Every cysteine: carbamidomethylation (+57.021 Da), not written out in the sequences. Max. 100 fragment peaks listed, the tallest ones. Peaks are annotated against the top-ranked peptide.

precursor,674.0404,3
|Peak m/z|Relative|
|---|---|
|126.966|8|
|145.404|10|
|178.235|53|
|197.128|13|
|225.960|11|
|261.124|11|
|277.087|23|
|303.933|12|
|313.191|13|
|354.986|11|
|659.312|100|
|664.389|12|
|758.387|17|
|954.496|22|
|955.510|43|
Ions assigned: 659.312 = y6 | 758.387 = y7 | 954.496 = y9 | 313.191 = b3 | 197.128 = int PV
Match: VVNVLADLLEPVVPQSGDR [60%]
Measured neutral mass: 2019.099 Da

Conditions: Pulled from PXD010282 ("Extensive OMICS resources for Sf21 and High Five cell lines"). The study covers Spodoptera frugiperda and Trichoplusia ni. The sample: strain: High Five; material: cells; extract: tryptic peptides, high pH reversed-phase prefractionated; method: MaxQuant Andromeda peak list, HCD FTMS. Protease used: trypsin. Where isotope peaks gave a fragment's charge, it was converted to its singly charged m/z.